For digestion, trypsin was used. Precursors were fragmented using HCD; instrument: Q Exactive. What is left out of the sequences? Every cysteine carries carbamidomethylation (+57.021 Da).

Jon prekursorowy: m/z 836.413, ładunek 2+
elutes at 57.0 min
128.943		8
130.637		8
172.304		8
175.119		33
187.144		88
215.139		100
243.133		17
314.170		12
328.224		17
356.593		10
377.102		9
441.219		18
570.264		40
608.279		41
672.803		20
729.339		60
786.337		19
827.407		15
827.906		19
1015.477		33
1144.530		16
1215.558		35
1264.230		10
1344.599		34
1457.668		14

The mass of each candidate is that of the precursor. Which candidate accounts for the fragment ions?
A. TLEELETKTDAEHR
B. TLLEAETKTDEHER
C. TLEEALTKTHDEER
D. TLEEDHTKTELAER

Answer: B

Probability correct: 99%
Fragment assignments: y1+ = 175.119 | y3+ = 441.219 | y4+ = 570.264 | y6+ = 786.337 | y8+ = 1015.477 | y9+ = 1144.530 | y10+ = 1215.558 | y10++ = 608.279 | y11+ = 1344.599 | y11++ = 672.803 | y12+ = 1457.668 | y12++ = 729.339 | b2+ = 215.139 | b3+ = 328.224 | a2+ = 187.144 | precursor-H2O++ = 827.407 | precursor-NH3++ = 827.906 | internal-LE = 243.133 | internal-LEA = 314.170